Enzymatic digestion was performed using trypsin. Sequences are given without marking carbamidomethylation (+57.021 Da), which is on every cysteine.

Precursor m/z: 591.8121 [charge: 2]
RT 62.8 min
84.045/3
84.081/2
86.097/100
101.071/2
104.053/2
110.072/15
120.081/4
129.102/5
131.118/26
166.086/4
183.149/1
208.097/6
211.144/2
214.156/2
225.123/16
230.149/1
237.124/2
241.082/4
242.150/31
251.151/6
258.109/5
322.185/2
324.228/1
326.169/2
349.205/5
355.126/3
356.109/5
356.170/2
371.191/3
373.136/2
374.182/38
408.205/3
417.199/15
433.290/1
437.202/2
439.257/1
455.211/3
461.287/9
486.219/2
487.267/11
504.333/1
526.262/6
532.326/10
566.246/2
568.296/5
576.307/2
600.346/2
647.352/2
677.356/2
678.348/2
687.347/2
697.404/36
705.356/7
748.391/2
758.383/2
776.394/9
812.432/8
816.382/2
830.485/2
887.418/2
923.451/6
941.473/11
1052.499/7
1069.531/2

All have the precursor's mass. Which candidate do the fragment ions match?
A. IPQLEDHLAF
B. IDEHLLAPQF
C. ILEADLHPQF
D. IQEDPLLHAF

D: IQEDPLLHAF.

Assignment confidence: secure
Matched peaks: 166.086 -> y1+; 237.124 -> y2+; 374.182 -> y3+; 487.267 -> y4+; 600.346 -> y5+; 697.404 -> y6+; 349.205 -> y6++; 812.432 -> y7+; 941.473 -> y8+; 1069.531 -> y9+; 242.150 -> b2+; 371.191 -> b3+; 486.219 -> b4+; 356.170 -> y3-H2O+; 1052.499 -> y9-NH3+; 526.262 -> y9-H2O++; 225.123 -> b2-NH3+; 566.246 -> b5-NH3+; 678.348 -> b6-H2O+; 214.156 -> a2+; 183.149 -> int. PL-CO; 211.144 -> int. PL; 251.151 -> int. LH; 258.109 -> int. QE; 322.185 -> int. LHA; 324.228 -> int. PLL; 326.169 -> int. DPL; 355.126 -> int. QED-H2O; 373.136 -> int. QED; 439.257 -> int. DPLL; 455.211 -> int. EDPL; 461.287 -> int. PLLH; 532.326 -> int. PLLHA; 84.045 -> imm. E-H2O; 86.097 -> imm. L/I; 101.071 -> imm. Q; 110.072 -> imm. H; 120.081 -> imm. F